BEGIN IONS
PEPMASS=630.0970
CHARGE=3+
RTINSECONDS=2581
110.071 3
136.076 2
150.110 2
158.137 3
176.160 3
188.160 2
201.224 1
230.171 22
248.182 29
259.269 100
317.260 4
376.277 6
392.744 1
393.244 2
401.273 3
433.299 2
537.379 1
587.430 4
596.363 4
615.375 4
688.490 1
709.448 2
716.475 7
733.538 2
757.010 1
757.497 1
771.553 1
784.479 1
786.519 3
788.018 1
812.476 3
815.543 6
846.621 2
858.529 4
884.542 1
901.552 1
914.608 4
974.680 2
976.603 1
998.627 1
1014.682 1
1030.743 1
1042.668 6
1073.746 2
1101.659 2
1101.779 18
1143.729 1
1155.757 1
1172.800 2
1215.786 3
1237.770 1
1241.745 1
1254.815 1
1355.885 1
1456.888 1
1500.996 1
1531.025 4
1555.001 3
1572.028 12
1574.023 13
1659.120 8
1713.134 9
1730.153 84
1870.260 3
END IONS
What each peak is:
376.28  y1
733.54  y2
846.62  y3
974.68  y4
1073.75  y5
537.38  y5^2
587.43  b1
716.48  b2
815.54  b3
914.61  b4
1042.67  b5
1155.76  b6
757.01  b7^2
1014.68  a5
230.17  cleaved tag
Match: (tmt)-K(tmt)EVVQLK(tmt)K(tmt) - highly likely
PTMs: a TMT 6/10/11-plex tag on the N-terminus, a TMT 6/10/11-plex tag on K1, a TMT 6/10/11-plex tag on K7 and a TMT 6/10/11-plex tag on K8
Molecular formula: C76[13C]16H162N16[15N]4O20
Theoretical neutral mass: 1887.2692 Da
Bonds covered: 7 of 7
From protein: Small ribosomal subunit protein uS2 (rpsB, P21464)
Measured neutral mass: 1887.269 Da
Stretches of unproven order: none

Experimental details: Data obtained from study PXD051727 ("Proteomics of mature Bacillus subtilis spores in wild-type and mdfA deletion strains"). The analysed material came from Bacillus subtilis PY79. The sample: strain: PY79; material: mature spores; extract: high pH reversed-phase peptide fraction; fraction: 8. Peptides were produced with trypsin as the protease. The data come from Orbitrap Fusion.